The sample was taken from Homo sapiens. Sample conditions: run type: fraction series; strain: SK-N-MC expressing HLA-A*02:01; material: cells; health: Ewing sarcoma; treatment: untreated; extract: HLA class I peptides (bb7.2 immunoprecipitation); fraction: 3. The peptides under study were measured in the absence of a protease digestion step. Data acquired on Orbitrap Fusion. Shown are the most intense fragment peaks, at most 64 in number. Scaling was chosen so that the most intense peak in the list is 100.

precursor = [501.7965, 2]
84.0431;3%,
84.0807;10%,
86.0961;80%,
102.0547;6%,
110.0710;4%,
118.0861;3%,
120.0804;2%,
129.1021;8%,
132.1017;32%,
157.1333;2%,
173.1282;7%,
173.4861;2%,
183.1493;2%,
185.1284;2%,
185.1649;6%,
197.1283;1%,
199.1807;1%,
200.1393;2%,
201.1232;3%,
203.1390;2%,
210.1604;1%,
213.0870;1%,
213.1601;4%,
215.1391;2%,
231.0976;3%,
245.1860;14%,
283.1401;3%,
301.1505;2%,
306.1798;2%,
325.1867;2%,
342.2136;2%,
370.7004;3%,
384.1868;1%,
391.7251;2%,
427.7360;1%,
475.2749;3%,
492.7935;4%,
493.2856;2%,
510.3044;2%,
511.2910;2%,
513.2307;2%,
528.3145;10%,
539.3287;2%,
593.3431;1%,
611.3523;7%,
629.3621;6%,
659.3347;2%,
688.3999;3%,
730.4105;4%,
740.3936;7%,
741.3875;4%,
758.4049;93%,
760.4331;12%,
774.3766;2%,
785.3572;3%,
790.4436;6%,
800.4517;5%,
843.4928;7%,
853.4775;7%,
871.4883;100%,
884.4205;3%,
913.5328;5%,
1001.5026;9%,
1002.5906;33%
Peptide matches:
1. KVNSVTELL | 99%
Modified residues: none | Monoisotopic mass: 1001.5757 Da | Bond coverage: 5 of 8 | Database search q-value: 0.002 | Protein's organism: Homo sapiens | Precursor neutral mass: 1001.578 Da | Residues whose order the peaks leave open: K1-N3, S4-V5
Fragment ions: imm(E-18) = 84.0431, imm(K-17) = 84.0807, imm(L/I) = 86.0961, imm(E) = 102.0547, y1 = 132.1017, VT-28 internal = 173.1282, VT internal = 201.1232, b2-18 = 210.1604, TE-18 internal = 213.0870, TE internal = 231.0976, y2 = 245.1860, VNS-18 internal = 283.1401, VNS internal = 301.1505, b6-18^2 = 306.1798, b3-17 = 325.1867, b3 = 342.2136, b7-18^2 = 370.7004, b8-17^2 = 427.7360, y4 = 475.2749, prec-18^2 = 492.7935, prec-17^2 = 493.2856, b5-18 = 510.3044, b5-17 = 511.2910, b5 = 528.3145, b6-18 = 611.3523, b6 = 629.3621, a7 = 730.4105, b7-18 = 740.3936, b7 = 758.4049, a8 = 843.4928, b8-18 = 853.4775, b8 = 871.4883